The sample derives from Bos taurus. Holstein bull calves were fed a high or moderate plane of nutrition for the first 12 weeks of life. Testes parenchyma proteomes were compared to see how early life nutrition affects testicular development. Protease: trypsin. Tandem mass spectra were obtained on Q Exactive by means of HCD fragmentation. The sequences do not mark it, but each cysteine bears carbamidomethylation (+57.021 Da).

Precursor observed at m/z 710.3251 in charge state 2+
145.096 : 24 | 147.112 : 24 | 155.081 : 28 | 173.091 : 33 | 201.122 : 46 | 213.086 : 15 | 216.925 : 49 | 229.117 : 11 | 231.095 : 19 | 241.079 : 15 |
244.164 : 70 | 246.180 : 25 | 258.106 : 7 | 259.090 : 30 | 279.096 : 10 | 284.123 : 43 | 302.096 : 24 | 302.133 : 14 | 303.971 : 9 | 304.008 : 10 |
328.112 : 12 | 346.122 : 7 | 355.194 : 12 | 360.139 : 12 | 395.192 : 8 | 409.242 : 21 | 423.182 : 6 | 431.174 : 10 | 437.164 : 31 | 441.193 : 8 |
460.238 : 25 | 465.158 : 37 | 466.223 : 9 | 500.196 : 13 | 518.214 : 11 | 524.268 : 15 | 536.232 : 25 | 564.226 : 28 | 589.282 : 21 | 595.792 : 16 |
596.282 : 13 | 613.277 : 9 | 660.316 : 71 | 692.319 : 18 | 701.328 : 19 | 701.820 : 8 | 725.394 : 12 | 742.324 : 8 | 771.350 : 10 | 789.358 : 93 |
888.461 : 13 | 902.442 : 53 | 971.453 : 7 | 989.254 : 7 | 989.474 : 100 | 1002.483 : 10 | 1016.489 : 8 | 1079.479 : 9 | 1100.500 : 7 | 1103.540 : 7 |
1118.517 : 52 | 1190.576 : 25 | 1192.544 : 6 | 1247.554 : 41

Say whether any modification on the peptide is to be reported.
None.

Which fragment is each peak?
147.11 = y1, 244.16 = y2, 460.24 = y4, 589.28 = y5, 660.32 = y6, 789.36 = y7, 902.44 = y8, 989.47 = y9, 1118.52 = y10, 1247.55 = y11, 173.09 = b2, 302.13 = b3, 431.17 = b4, 355.19 = y3-18, 771.35 = y7-18, 1100.50 = y10-18, 155.08 = b2-18, 284.12 = b3-18, 500.20 = b5-18, 613.28 = b6-18, 742.32 = b7-18, 145.10 = a2, 201.12 = int(SL), 213.09 = int(TE-18), 231.10 = int(TE), 241.08 = int(EE-18), 259.09 = int(EE), 328.11 = int(EES-18), 346.12 = int(EES), 360.14 = int(TEE)

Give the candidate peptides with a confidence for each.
{"ATEESLEAESEPK": "99%"}

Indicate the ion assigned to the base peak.
m/z 989.474 represents y9, namely the last 9 residues (SLEAESEPK), charge 1+.

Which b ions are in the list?
b2, b3 and b4.

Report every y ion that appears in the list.
y1, y2, y4, y5, y6, y7, y8, y9, y10 and y11.